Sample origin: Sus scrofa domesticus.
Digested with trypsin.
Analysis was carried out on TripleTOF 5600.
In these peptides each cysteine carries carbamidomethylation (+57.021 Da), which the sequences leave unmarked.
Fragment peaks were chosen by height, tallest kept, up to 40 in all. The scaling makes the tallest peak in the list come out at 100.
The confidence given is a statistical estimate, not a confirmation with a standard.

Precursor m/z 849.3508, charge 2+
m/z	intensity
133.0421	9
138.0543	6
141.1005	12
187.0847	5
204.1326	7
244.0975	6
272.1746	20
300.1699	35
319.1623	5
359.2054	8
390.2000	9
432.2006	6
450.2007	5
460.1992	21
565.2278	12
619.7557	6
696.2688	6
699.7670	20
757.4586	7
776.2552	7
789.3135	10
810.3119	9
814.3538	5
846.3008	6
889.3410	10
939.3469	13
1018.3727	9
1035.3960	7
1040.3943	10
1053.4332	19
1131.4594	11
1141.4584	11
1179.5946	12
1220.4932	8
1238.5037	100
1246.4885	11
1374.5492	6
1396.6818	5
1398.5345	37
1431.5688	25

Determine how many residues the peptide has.
A total of 14 residues.

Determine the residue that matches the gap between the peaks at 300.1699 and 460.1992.
The distance between the peaks is 160.0293, which fits the residue mass of cysteine (C) with carbamidomethylation, 160.0306.

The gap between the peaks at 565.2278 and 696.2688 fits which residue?
Taking the difference yields 131.0410, in agreement with methionine (M), residue mass 131.0405.

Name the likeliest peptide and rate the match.
1. LWCPTTENMDMDGK, 0.99

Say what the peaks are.
* 133.0421 = Imm-C(cam)
* 204.1326 = y2
* 272.1746 = a2
* 300.1699 = b2
* 319.1623 = y3
* 432.2006 = a3
* 450.2007 = y4
* 460.1992 = b3
* 565.2278 = y5
* 619.7557 = y11++
* 696.2688 = y6
* 699.7670 = y12++
* 810.3119 = y7
* 939.3469 = y8
* 1040.3943 = y9
* 1141.4584 = y10
* 1220.4932 = y11-H2O
* 1238.5037 = y11
* 1398.5345 = y12

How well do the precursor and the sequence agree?
With a calculated m/z of 849.3520, the error comes to -1.5 ppm.

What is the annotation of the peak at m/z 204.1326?
m/z 204.1326, ion y2, the last 2 residues (GK), charge 1+.